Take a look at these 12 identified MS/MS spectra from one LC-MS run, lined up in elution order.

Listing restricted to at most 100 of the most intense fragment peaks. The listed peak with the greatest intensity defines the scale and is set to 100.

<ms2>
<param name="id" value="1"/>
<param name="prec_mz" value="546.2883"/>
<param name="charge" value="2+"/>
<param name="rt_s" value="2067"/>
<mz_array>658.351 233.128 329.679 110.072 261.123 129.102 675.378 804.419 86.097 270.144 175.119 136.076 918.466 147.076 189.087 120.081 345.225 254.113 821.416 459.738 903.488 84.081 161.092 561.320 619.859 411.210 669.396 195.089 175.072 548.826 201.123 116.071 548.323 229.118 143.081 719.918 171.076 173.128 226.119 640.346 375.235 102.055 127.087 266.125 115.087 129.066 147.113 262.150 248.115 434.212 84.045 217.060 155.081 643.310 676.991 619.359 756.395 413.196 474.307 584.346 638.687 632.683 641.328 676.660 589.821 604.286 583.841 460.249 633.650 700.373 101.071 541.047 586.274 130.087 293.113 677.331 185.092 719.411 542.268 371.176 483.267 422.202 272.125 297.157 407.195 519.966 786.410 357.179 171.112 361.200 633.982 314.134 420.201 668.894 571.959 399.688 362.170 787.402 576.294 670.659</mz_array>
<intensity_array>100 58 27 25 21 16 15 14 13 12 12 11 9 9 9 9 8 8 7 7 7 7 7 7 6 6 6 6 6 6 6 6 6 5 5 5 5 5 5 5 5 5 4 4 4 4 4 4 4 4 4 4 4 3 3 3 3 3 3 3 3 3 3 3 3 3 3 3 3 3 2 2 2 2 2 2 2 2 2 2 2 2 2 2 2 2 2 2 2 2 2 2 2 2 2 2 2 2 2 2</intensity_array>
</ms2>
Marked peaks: y(1) +R at 175.119, y(2) +S at 262.150, y(3) +L at 375.235, y(4) +V at 474.307, y(6) +NS at 675.378, y(7) +E at 804.419, y(8) +V at 903.488, b(2) +ST at 189.087, y(6)-NH3 at 658.351, y(6)-NH3++ at 329.679, y(7)-H2O at 786.410, b(2)-H2O at 171.076, b(3)-H2O at 270.144, a(2) at 161.092, E-H2O immonium at 84.045, L/I immonium at 86.097, E immonium at 102.055
Best match: STVENSVLSR - very strong
Calculated monoisotopic mass: 1090.5619 Da; Error: +0.2 ppm; Intensity explained: 36%; Backbone bonds with an ion: 7 of 9
Probably mixed in: SSPYPTDVAR/2 at m/z 546.77, with b(2) at 175.072, b(3) at 272.125, y(3) at 345.225, y(4) at 460.249, y(7) at 821.416, y(8) at 918.466

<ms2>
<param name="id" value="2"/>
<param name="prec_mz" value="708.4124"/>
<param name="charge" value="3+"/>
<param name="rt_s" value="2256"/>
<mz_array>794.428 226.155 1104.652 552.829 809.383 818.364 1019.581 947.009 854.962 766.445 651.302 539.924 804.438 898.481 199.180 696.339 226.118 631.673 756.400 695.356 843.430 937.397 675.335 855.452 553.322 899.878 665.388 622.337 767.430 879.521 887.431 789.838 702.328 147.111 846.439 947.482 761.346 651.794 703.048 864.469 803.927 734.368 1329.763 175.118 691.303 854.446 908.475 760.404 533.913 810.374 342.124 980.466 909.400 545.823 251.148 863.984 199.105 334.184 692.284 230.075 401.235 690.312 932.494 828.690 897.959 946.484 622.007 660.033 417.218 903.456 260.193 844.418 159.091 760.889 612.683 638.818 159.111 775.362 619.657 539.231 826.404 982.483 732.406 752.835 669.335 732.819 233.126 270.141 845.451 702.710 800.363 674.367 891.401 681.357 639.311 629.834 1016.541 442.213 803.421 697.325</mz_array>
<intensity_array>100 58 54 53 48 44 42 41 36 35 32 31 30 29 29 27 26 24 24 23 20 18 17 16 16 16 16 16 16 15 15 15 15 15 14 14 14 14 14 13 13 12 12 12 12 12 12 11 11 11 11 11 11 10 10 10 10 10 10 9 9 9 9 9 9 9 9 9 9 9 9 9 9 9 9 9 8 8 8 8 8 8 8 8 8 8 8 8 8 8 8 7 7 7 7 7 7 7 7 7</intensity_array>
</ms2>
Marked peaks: y(1) +K at 147.111, y(2) +I at 260.193, y(6) at 766.445, y(9) +PQL at 1104.652, y(9)++ at 552.829, b(4) at 442.213, b(7) +GPV at 695.356, b(8) +V at 794.428, b(10) +PK at 1019.581, b(16)++ at 863.984
Best match: NGNRGPVVPKPQLLQQHIK - strong
Calculated monoisotopic mass: 2122.2123 Da; Error: +1.4 ppm; Intensity explained: 21%; Backbone bonds with an ion: 8 of 18

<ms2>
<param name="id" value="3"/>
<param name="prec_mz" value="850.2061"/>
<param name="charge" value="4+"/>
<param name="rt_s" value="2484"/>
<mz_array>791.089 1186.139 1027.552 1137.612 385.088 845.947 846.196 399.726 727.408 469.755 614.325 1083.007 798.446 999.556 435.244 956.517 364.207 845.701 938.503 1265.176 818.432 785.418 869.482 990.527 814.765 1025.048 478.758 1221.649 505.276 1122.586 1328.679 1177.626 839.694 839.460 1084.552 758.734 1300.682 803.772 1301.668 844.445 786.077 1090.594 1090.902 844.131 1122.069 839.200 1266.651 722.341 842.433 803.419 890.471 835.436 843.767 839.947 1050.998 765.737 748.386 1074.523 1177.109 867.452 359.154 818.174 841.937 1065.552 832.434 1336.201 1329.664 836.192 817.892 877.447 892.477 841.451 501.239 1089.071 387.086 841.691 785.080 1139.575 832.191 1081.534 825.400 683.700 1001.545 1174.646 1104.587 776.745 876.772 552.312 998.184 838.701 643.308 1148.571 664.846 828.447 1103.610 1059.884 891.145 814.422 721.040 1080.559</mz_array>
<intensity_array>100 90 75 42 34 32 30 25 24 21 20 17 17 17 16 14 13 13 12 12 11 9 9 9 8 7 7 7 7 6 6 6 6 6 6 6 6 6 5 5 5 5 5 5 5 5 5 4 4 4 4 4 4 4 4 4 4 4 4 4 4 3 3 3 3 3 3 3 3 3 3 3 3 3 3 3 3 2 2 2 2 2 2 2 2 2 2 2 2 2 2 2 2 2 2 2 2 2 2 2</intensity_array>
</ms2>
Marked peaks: y(10) at 990.527, y(11) +I at 1103.610, y(11)++ at 552.312, y(12) +A at 1174.646, y(18)++ at 892.477, y(20)++ +HQ at 1025.048, y(20)+++ at 683.700, y(21)++ +Q at 1089.071, y(22)++ +P at 1137.612, y(22)+++ at 758.734, y(23)++ +P at 1186.139, y(23)+++ at 791.089, y(24)+++ +A at 814.765, y(25)++ +S at 1265.176, y(25)+++ at 843.767, y(26)++ +A at 1300.682, y(26)+++ at 867.452, y(27)++ +A at 1336.201, y(27)+++ at 891.145, b(5) at 501.239, b(6) +I at 614.325, b(7) +L at 727.408, b(7)++ at 364.207, b(8) +A at 798.446, b(8)++ at 399.726, b(9) +A at 869.482, b(9)++ at 435.244, b(10) +S at 956.517, b(10)++ at 478.758, b(11) +A at 1027.552, b(13) +PP at 1221.649, b(23)+++ at 765.737, b(24)+++ +I at 803.419, b(30)+++ at 998.184, b(32)+++ +TT at 1065.552, b(33)+++ +G at 1084.552, y(21)-NH3++ at 1080.559, y(23)-H2O++ at 1177.109, y(23)-NH3++ at 1177.626, b(10)-H2O at 938.503, b(10)-H2O++ at 469.755, b(11)-H2O++ at 505.276, b(23)-NH3++ at 1139.575, a(11) at 999.556, prec-H2O++++ at 845.701, prec-NH3++++ at 845.947, prec-NH3++++ isotope at 846.196
Best match: RGAESILAASAPPQHQERPGAVAIGSVRGQTTGK - very strong
Calculated monoisotopic mass: 3396.7974 Da; Error: -0.6 ppm; Intensity explained: 74%; Backbone bonds with an ion: 17 of 33

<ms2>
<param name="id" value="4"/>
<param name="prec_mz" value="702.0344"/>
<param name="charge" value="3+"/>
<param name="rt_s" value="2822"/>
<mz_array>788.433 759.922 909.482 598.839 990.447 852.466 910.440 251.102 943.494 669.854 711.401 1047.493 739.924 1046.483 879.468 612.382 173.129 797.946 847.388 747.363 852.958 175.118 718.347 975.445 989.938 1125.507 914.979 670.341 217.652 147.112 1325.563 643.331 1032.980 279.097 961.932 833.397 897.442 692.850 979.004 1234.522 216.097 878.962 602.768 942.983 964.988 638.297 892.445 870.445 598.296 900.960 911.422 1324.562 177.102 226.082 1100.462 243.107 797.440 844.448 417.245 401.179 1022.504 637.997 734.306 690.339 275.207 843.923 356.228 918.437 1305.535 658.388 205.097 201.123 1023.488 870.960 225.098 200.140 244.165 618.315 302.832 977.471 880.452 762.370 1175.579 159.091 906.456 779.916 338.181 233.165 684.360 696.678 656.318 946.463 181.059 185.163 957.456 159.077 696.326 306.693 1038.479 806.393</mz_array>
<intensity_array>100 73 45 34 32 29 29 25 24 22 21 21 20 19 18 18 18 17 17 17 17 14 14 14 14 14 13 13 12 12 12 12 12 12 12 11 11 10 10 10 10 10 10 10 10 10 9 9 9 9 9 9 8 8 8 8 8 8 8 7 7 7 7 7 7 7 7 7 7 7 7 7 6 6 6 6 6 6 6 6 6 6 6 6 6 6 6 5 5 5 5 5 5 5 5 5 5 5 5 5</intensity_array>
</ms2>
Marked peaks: y(1) +R at 175.118, y(5) at 658.388, y(10)++ at 598.839, y(12)++ +PQ at 711.401, y(13)++ +P at 759.922, y(14)++ +G at 788.433, y(15)++ +Q at 852.466, y(16)++ +N at 909.482, b(2) +AS at 159.077, b(4) +QN at 401.179, b(17)++ at 900.960, y(14)-NH3++ at 779.916, y(17)-NH3++ at 964.988, b(17)-NH3++ at 892.445
Best match: ASQNQGPPQPRDVALLQER - very strong
Calculated monoisotopic mass: 2103.0821 Da; Error: -0.4 ppm; Intensity explained: 29%; Backbone bonds with an ion: 10 of 18

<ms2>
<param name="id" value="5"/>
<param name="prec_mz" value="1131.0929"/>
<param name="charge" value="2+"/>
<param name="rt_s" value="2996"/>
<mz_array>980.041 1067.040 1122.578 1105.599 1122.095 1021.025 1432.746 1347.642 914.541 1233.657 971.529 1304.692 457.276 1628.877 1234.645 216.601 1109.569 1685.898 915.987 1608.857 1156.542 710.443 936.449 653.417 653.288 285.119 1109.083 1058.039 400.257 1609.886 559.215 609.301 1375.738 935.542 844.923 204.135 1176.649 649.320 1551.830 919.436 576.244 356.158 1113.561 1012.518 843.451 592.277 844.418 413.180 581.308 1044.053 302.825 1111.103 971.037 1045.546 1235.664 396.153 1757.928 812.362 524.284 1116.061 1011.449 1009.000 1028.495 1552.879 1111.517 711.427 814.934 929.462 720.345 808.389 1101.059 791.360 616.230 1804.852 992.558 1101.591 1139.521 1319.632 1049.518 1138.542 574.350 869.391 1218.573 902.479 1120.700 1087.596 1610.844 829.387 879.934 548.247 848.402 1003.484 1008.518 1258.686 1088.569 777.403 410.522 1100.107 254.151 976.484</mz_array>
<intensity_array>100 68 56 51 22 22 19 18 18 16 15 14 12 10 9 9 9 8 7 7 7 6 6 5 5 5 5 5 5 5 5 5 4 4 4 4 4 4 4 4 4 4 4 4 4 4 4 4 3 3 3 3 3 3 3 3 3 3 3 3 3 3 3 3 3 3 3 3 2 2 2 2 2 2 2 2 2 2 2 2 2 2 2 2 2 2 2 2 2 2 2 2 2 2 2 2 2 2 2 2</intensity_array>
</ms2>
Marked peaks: y(6) at 574.350, y(9) +PSR at 914.541, y(13) at 1258.686, y(16) +PPV at 1551.830, y(17) +G at 1608.857, y(20)++ +PPR at 980.041, b(9) at 1003.484, b(12) +SGA at 1218.573, b(13) +E at 1347.642, b(16)++ +PSR at 844.418, b(17)++ +A at 879.934, b(18)++ +V at 929.462, b(20)++ +GT at 1008.518, b(21)++ +V at 1058.039, y(20)-H2O++ at 971.037, y(20)-NH3++ at 971.529, b(21)-NH3++ at 1049.518, a(13) at 1319.632, prec-H2O++ at 1122.095, prec-NH3++ at 1122.578, b(16)++ isotope at 844.923
Best match: [Acetyl]-MEPPRGPPVSGAEPSRAVGTVK - very strong
Calculated monoisotopic mass: 2260.1634 Da; Error: +3.5 ppm; Intensity explained: 37%; Backbone bonds with an ion: 11 of 21

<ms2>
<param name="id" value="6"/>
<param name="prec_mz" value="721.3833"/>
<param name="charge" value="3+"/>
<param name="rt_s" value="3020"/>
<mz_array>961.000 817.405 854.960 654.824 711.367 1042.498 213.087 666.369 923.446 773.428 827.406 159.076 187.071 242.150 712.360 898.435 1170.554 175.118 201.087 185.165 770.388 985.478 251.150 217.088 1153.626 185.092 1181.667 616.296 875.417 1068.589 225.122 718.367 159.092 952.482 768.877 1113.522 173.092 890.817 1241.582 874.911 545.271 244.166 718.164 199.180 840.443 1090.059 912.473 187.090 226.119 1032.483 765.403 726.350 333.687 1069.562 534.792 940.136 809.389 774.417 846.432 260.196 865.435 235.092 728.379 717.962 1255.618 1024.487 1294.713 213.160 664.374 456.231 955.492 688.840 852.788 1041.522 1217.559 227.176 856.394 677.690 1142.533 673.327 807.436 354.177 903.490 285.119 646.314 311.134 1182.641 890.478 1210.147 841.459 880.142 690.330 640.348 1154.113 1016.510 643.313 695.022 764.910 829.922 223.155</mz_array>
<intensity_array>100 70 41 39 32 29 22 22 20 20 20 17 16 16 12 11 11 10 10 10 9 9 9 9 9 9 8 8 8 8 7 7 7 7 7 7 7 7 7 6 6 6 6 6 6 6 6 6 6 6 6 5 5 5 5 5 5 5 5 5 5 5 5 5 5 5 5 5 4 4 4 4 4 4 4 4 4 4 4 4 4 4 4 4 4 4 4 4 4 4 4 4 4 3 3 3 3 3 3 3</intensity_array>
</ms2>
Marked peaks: y(1) +R at 175.118, y(4) +SGH at 456.231, y(6) +PI at 666.369, y(6)++ at 333.687, y(14)++ at 773.428, y(15)++ +Y at 854.960, y(16)++ +D at 912.473, y(17)++ +P at 961.000, b(2) +IQ at 242.150, y(14)-NH3++ at 764.910, y(17)-NH3++ at 952.482, y(18)-NH3++ at 1016.510, b(2)-NH3 at 225.122
Best match: IQPDYPPERSSLIPISGHR - strong
Calculated monoisotopic mass: 2161.1280 Da; Error: +0.0 ppm; Intensity explained: 26%; Backbone bonds with an ion: 7 of 18

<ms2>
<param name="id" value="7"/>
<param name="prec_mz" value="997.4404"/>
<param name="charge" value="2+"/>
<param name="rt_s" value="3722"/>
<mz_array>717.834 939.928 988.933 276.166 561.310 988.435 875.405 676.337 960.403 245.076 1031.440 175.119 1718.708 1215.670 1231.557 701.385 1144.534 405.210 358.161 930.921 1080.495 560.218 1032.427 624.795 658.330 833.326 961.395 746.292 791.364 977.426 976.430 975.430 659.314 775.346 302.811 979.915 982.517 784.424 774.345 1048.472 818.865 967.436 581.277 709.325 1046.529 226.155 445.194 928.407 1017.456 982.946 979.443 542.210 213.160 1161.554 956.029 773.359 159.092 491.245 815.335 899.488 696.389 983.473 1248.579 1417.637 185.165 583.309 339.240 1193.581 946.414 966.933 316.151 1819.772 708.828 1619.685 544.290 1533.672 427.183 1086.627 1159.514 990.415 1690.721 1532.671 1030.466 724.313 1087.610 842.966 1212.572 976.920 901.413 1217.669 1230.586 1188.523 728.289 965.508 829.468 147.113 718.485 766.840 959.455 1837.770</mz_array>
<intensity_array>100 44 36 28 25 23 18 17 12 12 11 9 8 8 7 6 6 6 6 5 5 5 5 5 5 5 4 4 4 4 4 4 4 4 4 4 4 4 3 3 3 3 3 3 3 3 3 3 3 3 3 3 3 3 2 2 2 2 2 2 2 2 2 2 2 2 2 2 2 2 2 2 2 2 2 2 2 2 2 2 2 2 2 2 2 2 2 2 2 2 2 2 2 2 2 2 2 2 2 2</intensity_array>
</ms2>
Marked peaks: y(1) +R at 175.119, y(2) +T at 276.166, y(3) +E at 405.210, y(4) +R at 561.310, y(5) +D at 676.337, y(6) +D at 791.364, y(8) +GE at 977.426, y(9) +A at 1048.472, y(10) +L at 1161.554, y(10)++ at 581.277, y(11) +S at 1248.579, y(11)++ at 624.795, y(12)++ +W at 717.834, y(13)++ +D at 775.346, y(14)++ +S at 818.865, y(15)++ +L at 875.405, y(16)++ +E at 939.928, b(2) +DE at 245.076, b(3) +L at 358.161, b(4) +S at 445.194, b(5) +D at 560.218, b(6) +W at 746.292, b(7) +S at 833.326, b(8) +L at 946.414, b(9) +A at 1017.456, b(15) at 1718.708, b(16) +T at 1819.772, y(4)-NH3 at 544.290, y(5)-H2O at 658.330, y(5)-NH3 at 659.314, y(6)-H2O at 773.359, y(6)-NH3 at 774.345, y(8)-NH3 at 960.403, y(9)-H2O at 1030.466, y(9)-NH3 at 1031.440, y(10)-NH3 at 1144.534, y(11)-NH3 at 1231.557, y(12)-NH3 at 1417.637, y(12)-H2O++ at 708.828, y(12)-NH3++ at 709.325, y(13)-NH3 at 1532.671, y(13)-NH3++ at 766.840, y(14)-NH3 at 1619.685, y(16)-H2O++ at 930.921, b(4)-H2O at 427.183, b(5)-H2O at 542.210, b(6)-H2O at 728.289, b(8)-H2O at 928.407, a(15) at 1690.721, prec-H2O++ at 988.435, prec-NH3++ at 988.933, int LSD at 316.151, W immonium at 159.092, y(13)-NH3 isotope at 1533.672
Best match: DELSDWSLAGEDDRETR - very strong
Calculated monoisotopic mass: 1992.8661 Da; Error: +0.1 ppm; Intensity explained: 79%; Backbone bonds with an ion: 15 of 16

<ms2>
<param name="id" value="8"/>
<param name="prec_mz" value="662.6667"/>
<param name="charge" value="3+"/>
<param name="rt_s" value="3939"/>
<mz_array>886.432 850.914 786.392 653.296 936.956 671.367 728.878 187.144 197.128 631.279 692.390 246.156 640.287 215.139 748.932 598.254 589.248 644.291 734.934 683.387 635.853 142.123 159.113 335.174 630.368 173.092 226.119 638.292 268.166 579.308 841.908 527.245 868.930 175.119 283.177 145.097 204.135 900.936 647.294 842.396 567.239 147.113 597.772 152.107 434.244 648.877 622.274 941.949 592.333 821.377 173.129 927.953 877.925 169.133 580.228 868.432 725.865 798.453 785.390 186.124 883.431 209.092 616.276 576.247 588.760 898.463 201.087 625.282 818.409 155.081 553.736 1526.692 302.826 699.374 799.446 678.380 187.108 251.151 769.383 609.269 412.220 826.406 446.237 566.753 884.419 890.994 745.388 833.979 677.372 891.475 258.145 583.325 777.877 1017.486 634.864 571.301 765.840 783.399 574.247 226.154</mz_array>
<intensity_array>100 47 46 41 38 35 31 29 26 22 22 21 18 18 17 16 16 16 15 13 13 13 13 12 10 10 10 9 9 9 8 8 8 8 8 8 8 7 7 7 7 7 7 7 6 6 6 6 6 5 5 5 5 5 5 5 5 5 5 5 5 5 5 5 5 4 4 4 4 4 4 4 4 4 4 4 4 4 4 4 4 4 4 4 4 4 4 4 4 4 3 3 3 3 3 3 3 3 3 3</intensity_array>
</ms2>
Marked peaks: y(1) +R at 175.119, y(2) +A at 246.156, y(4) +AE at 446.237, y(10)++ at 579.308, y(11)++ +L at 635.853, y(12)++ +A at 671.367, y(13)++ +D at 728.878, y(14)++ +D at 786.392, y(15)++ +E at 850.914, y(16)++ +A at 886.432, y(17)++ +T at 936.956, b(2) +LT at 215.139, y(7)-NH3 at 785.390, y(14)-NH3++ at 777.877, y(15)-H2O++ at 841.908, y(15)-NH3++ at 842.396, y(16)-NH3++ at 877.925, y(17)-H2O++ at 927.953, b(2)-H2O at 197.128, b(3)-H2O at 268.166, a(2) at 187.144, int TA-CO at 145.097, int TA-H2O at 155.081, int TA at 173.092, int AE at 201.087
Best match: LTAEDDALNQIAREAEAR - very strong
Calculated monoisotopic mass: 1984.9814 Da; Error: -1.6 ppm; Intensity explained: 48%; Backbone bonds with an ion: 11 of 17

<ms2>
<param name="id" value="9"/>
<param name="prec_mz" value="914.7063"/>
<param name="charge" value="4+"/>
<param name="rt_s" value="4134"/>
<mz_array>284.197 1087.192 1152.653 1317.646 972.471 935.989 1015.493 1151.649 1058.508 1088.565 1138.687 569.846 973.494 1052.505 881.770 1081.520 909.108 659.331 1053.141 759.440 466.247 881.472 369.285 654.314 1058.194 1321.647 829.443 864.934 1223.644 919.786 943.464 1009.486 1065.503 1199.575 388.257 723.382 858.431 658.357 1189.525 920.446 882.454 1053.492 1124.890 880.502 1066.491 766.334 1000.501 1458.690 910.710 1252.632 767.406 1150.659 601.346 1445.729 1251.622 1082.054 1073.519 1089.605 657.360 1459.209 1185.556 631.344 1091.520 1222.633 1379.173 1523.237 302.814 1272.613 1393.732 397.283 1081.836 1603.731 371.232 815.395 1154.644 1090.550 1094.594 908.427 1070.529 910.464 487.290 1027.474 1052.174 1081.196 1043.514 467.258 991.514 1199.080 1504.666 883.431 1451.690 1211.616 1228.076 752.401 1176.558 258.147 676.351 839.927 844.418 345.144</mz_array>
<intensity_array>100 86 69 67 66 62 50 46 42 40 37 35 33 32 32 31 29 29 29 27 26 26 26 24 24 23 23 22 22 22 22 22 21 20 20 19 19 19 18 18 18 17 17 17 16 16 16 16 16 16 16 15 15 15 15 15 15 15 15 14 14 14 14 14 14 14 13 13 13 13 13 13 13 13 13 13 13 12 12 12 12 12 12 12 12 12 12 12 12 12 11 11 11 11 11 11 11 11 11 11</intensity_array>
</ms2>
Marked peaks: y(3) +LQK at 388.257, y(5) +QD at 631.344, y(6) +K at 759.440, y(8)++ +TL at 487.290, y(10)++ +ID at 601.346, y(12)++ +ED at 723.382, y(15)++ +PAD at 864.934, y(21)++ at 1211.616, y(24)++ +DGY at 1379.173, y(24)+++ at 919.786, y(25)+++ +A at 943.464, y(26)+++ +S at 972.471, y(27)+++ +E at 1015.493, y(29)+++ +SQ at 1087.192, y(30)+++ +L at 1124.890, b(3) +LGL at 284.197, b(4) +L at 397.283, b(13) at 1321.647, b(14) +H at 1458.690, b(23)++ at 1228.076, y(2)-NH3 at 258.147, y(3)-NH3 at 371.232, b(9)-H2O at 881.472, b(9)-NH3 at 882.454, b(17)-NH3++ at 920.446, a(4) at 369.285, prec-NH3++++ at 910.464, int SQE at 345.144, prec-NH3++++ isotope at 910.710
Best match: LGLLSQESADGYSHLREAPADEDIDTLKQDLQK - very strong
Calculated monoisotopic mass: 3654.8013 Da; Error: -1.4 ppm; Intensity explained: 34%; Backbone bonds with an ion: 16 of 32

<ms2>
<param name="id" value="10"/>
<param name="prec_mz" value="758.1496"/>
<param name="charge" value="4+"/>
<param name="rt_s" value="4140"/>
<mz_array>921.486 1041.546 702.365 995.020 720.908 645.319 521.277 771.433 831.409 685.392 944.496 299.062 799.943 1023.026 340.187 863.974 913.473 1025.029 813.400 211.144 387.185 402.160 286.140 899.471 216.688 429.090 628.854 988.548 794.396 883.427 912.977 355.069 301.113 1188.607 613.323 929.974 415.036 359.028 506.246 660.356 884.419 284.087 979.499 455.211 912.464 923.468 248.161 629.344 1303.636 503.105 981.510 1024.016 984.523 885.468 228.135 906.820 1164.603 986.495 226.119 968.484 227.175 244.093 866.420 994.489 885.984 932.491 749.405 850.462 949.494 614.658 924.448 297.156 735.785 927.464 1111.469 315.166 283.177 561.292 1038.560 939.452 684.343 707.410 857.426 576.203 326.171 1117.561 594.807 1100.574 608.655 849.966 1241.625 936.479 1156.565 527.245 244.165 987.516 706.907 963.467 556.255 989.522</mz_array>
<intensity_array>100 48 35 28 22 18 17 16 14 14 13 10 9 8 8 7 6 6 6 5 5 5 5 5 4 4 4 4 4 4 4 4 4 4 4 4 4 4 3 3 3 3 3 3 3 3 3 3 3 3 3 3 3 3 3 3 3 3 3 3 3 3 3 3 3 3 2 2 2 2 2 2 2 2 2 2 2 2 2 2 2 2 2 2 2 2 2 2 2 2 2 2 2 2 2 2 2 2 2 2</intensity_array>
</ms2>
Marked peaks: y(2) +TK at 248.161, y(4) +EE at 506.246, y(6) +PV at 702.365, y(7) +E at 831.409, y(8) +L at 944.496, y(9) +P at 1041.546, y(9)++ at 521.277, y(10) +F at 1188.607, y(10)++ at 594.807, y(11) +D at 1303.636, b(11)++ at 628.854, b(12)++ +L at 685.392, b(13)++ +A at 720.908, b(14)++ +T at 771.433, b(15)++ +G at 799.943, b(16)++ +Q at 863.974, b(17)++ +D at 921.486, b(17)+++ at 614.658, b(18)++ +F at 995.020, b(21)++ +PLE at 1164.603, y(7)-H2O at 813.400, y(8)-NH3 at 927.464, b(17)-NH3++ at 912.977, int PL at 211.144, int QV at 228.135, int QD at 244.093, int GQD at 301.113, int EPV at 326.171, int PLE at 340.187, int TGQD at 402.160, int EPVE at 455.211, b(17)-NH3++ isotope at 913.473
Best match: TARVNMTVRQVLATGQDFPLEPVEETK - very strong
Calculated monoisotopic mass: 3028.5652 Da; Error: +1.4 ppm; Intensity explained: 64%; Backbone bonds with an ion: 13 of 26

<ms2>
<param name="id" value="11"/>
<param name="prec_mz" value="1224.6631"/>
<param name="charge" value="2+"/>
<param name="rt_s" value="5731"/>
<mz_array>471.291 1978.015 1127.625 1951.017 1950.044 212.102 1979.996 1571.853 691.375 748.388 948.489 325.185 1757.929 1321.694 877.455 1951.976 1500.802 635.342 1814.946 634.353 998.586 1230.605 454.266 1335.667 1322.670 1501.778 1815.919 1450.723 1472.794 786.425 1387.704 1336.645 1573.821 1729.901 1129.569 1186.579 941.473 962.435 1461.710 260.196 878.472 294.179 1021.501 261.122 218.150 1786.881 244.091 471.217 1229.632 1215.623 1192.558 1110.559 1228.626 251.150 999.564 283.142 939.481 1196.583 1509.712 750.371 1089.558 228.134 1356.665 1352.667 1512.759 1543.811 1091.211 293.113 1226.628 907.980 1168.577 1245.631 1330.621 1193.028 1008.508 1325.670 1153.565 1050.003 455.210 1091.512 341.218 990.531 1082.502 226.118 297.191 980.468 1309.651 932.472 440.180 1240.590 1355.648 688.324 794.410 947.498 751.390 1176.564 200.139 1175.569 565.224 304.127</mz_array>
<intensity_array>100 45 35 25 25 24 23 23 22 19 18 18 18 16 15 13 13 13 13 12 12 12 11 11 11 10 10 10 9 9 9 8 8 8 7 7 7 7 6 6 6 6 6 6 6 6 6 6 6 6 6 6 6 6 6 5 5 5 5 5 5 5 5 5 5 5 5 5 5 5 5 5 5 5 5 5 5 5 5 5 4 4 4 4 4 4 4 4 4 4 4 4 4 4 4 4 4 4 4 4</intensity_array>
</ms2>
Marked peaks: y(2) +LK at 260.196, y(4) +PN at 471.291, y(5) +Y at 634.353, y(6) +G at 691.375, y(7) +W at 877.455, y(8) +A at 948.489, y(11) +PYI at 1321.694, y(12) +E at 1450.723, b(7) at 786.425, b(9) +IV at 998.586, b(10) +E at 1127.625, b(13) +PYI at 1500.802, b(14) +A at 1571.853, b(15) +W at 1757.929, b(16) +G at 1814.946, b(16)++ at 907.980, b(17) +Y at 1978.015, y(4)-NH3 at 454.266, int PNL at 325.185
Best match: ASINMLRIVEPYIAWGYPNLK - strong
Calculated monoisotopic mass: 2447.3035 Da; Error: +3.3 ppm; Intensity explained: 42%; Backbone bonds with an ion: 9 of 20

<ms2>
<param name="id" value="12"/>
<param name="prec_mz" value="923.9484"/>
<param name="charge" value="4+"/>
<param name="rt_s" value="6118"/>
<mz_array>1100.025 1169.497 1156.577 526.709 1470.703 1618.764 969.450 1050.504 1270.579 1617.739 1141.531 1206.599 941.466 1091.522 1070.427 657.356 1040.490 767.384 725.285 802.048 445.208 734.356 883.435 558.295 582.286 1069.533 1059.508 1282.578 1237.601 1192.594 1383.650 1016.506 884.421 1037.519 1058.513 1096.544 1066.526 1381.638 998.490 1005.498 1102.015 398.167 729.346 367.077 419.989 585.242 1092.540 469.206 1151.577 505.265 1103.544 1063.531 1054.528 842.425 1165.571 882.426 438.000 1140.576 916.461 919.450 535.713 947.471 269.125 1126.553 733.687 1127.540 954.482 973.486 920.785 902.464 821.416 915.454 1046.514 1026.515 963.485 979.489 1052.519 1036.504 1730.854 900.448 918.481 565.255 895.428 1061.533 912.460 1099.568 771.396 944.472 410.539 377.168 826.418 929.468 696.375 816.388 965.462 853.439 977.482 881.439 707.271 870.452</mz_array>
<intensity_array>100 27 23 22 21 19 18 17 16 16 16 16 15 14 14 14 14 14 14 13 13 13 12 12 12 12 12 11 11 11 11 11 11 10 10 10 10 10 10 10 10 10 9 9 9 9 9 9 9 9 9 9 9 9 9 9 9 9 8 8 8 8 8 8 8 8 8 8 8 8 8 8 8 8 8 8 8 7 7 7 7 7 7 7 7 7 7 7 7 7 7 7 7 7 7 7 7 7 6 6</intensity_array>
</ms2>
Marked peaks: y(3) +DDK at 377.168, y(4) +K at 505.265, y(6) +YV at 767.384, y(7) +D at 882.426, y(8) +S at 969.450, y(9) +A at 1040.490, y(10) +T at 1141.531, y(11) +E at 1270.579, y(12) +L at 1383.650, y(13) +S at 1470.703, y(14) +F at 1617.739, y(15) +L at 1730.854, y(20)++ at 1100.025, y(20)+++ at 733.687, y(21)++ +L at 1156.577, y(21)+++ at 771.396, b(7) at 725.285, b(10) +PTM[Oxidation] at 1070.427, b(11) +V at 1169.497, b(12) +L at 1282.578, b(13) +V at 1381.638, y(20)-NH3++ at 1091.522, b(7)-H2O at 707.271, prec-H2O++++ at 919.450, int PGN at 269.125, int PGNE at 398.167, int PTM[Oxidation]V at 445.208, int PGNEA at 469.206, int PTM[Oxidation]VL at 558.295, int PGNEAL at 582.286
Best match: YSGSSGWPTM[Oxidation]VLVLPGNEALFSLETASDYVKDDK - very strong
Calculated monoisotopic mass: 3691.7604 Da; Error: +1.1 ppm; Intensity explained: 41%; Backbone bonds with an ion: 18 of 33

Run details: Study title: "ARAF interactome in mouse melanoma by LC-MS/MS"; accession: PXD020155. The sample was taken from Mus musculus. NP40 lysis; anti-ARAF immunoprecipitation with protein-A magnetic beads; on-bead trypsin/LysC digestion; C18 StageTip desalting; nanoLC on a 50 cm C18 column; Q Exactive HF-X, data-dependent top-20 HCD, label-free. Conditions of this sample: strain: NRAS-mutated mouse melanoma cells; material: cultured melanoma cells; medium: HAM F-12 with 10% fetal bovine serum; extract: anti-ARAF immunoprecipitation, on-bead tryptic digest. Peptides were produced with trypsin as the protease. Instrument used: Q Exactive HF-X. Fragmentation used: HCD.